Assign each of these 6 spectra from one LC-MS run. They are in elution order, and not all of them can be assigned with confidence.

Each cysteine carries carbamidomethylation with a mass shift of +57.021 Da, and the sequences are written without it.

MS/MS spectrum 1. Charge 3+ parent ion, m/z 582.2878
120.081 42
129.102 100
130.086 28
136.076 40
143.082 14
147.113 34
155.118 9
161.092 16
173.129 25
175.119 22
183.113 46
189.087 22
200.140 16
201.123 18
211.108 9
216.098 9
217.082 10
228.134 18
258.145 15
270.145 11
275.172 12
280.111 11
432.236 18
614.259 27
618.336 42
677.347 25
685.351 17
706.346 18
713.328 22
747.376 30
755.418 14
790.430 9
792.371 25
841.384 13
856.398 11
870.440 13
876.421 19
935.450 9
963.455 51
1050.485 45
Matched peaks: {"y1": 147.113, "y7": 677.347, "b5": 614.259, "b6": 713.328, "b7": 841.384, "y1-H2O": 129.102, "y1-NH3": 130.086, "internal-GGT": 216.098}
Best hit: SHLM(ox)EVQLNGGTISDK 90%
PTMs: oxidation on M4
Precursor error: -2.6 ppm
Precursor neutral mass: 1743.842 Da

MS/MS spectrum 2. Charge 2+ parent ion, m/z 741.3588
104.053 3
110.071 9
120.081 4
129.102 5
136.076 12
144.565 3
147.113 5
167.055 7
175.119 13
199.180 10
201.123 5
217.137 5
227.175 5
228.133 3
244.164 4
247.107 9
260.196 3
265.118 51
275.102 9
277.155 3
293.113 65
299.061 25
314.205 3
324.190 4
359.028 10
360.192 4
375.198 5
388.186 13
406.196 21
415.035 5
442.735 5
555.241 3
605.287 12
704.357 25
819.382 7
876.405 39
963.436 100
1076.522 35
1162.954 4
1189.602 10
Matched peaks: {"y1": 175.119, "y3": 375.198, "y5": 605.287, "y6": 704.357, "y7": 819.382, "y8": 876.405, "y9": 963.436, "y10": 1076.522, "y11": 1189.602, "b2": 293.113, "b3": 406.196, "b2-H2O": 275.102, "b3-H2O": 388.186, "a2": 265.118, "internal-LI-CO": 199.180, "internal-IS": 201.123, "internal-LI": 227.175, "internal-YL": 277.155, "internal-LIS": 314.205, "Imm-Y": 136.076}
Best hit: EYLISGDVTEAER 99%
PTMs: none
Precursor error: -1.0 ppm
Precursor neutral mass: 1480.703 Da

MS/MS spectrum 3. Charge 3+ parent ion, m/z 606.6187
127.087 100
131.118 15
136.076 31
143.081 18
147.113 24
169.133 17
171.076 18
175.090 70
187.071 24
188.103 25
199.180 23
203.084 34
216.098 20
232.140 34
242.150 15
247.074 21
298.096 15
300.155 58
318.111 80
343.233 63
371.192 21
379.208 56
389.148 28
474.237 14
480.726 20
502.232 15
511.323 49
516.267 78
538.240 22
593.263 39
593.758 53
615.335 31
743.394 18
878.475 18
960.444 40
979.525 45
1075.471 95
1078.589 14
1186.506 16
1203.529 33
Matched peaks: {"y1": 147.113, "y8": 960.444, "y8(2+)": 480.726, "y9": 1075.471, "y9(2+)": 538.240, "b2": 143.081}
Best hit: AADRKSNDMNACHLSK 90%
PTMs: only the fixed ones
Precursor error: +1.9 ppm
Precursor neutral mass: 1816.834 Da

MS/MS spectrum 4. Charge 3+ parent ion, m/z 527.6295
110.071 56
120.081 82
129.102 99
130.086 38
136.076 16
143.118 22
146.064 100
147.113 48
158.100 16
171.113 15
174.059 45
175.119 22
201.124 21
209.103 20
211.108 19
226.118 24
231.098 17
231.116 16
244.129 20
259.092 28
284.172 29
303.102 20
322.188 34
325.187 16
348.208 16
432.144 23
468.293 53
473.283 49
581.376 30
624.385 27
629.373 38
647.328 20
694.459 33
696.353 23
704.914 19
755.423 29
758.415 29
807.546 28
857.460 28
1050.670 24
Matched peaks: {"y1": 147.113, "y4": 468.293, "y5": 581.376, "y6": 694.459, "y7": 807.546, "y9": 1050.670, "b1": 174.059, "b2": 303.102, "b3": 432.144, "y1-H2O": 129.102, "y1-NH3": 130.086, "a1": 146.064, "internal-IHA": 322.188, "Imm-H": 110.071}
Best hit: (ac)-MEEVDKILIHALK 99%
PTMs: acetylation on the N-terminus
Precursor error: +1.5 ppm
Precursor neutral mass: 1579.867 Da

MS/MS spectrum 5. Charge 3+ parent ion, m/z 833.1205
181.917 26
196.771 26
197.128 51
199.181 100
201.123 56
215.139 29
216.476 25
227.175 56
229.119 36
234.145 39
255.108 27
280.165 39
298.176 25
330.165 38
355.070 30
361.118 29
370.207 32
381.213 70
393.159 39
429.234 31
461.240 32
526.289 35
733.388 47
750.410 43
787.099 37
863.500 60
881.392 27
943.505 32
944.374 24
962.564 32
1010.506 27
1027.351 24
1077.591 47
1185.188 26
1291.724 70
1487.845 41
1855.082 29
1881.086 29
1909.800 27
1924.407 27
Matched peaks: {"y2": 234.145, "y3": 381.213, "y6": 750.410, "y7": 863.500, "y8": 962.564, "y9": 1077.591, "y11": 1291.724, "y13": 1487.845, "b2": 227.175, "b8": 1010.506, "y6-NH3": 733.388, "a2": 199.181, "internal-PV": 197.128, "internal-VT": 201.123, "internal-TL": 215.139, "internal-ID": 229.119, "internal-PVT-H2O": 280.165, "internal-PVT": 298.176, "internal-TLD": 330.165, "internal-DNM": 361.118, "internal-LQQ": 370.207, "internal-NMF": 393.159, "internal-VTLD": 429.234, "internal-YPVT": 461.240, "internal-PVTLD": 526.289}
Best hit: IIIDNMFYPVTLDVLQQIFSK 90%
PTMs: none
Precursor error: +2.3 ppm
Precursor neutral mass: 2496.340 Da

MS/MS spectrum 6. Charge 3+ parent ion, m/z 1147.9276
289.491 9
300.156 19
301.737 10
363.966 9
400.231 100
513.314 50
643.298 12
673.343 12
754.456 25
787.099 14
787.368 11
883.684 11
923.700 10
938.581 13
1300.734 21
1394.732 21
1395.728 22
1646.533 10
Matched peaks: {"y3": 400.231, "y4": 513.314, "y6": 754.456, "y8": 938.581, "y11": 1300.734}
Best hit: ELEM(ox)QGVSAAEAGDLQAALQLFSQAIQILPQR 60%
Precursor neutral mass: 3440.761 Da

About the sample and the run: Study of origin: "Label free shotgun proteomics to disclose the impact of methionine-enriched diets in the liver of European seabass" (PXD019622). The sample analysed here came from Dicentrarchus labrax. The peptides come from proteins digested with trypsin. The peptides were measured on Q Exactive.